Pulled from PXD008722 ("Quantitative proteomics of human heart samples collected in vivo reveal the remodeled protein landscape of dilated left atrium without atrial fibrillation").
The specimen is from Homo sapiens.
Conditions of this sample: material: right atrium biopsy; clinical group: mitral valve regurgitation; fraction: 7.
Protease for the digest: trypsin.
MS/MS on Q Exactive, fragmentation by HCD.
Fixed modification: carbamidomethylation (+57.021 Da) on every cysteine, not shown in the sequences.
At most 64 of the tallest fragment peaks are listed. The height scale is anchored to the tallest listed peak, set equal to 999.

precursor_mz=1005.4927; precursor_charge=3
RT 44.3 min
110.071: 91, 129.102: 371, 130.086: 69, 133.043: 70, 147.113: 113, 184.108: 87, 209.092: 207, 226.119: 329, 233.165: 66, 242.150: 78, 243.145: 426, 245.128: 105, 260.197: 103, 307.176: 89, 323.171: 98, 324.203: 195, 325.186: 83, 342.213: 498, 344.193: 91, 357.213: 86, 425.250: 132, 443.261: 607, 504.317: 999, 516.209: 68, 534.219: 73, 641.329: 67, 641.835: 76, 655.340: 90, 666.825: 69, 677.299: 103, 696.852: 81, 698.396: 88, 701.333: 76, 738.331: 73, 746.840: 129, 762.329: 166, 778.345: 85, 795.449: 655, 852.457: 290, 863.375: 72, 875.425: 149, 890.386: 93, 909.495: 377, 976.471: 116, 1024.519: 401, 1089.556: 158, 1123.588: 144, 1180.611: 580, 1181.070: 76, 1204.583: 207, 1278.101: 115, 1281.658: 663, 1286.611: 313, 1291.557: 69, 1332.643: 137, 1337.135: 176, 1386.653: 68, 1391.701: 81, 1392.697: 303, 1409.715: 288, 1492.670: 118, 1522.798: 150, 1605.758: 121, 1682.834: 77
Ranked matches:
1. NKVTPN(+0.98)GYTLDQCIQTGVDNPGHPFIK | good
Modified residues: deamidation on N6
Molecular formula: C132H204N36O43S
Precursor mass error: -1.4 ppm
Intensity explained: 85%
Cleavages seen: 21 of 26
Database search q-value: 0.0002
Protein match: Creatine kinase S-type, mitochondrial (CKMT2, P17540)
Position in protein: 78-104
Order taken from the database: N1-K2, P5-N6, G7-Y8, G22-H23, P24-F25
Explained peaks:
147.113 y1
260.197 y2
504.317 y4
698.396 y6
795.449 y7
909.495 y8
1024.519 y9
1123.588 y10
1180.611 y11
1281.658 y12
641.329 y12++
1409.715 y13
1522.798 y14
1682.834 y15
1286.611 y23++
1337.135 y24++
243.145 b2
342.213 b3
443.261 b4
655.340 b6
875.425 b8
976.471 b9
1089.556 b10
1204.583 b11
1332.643 b12
666.825 b12++
1492.670 b13
746.840 b13++
1605.758 b14
129.102 y1-H2O
130.086 y1-NH3
1391.701 y13-H2O
1392.697 y13-NH3
696.852 y13-NH3++
1278.101 y23-NH3++
226.119 b2-NH3
324.203 b3-H2O
325.186 b3-NH3
425.250 b4-H2O
738.331 b13-NH3++
242.150 internal IQ
245.128 internal PF
534.219 internal PN(+0.98)GYT
110.071 imm. H
133.043 imm. C(cam)
641.835 y12++ 13C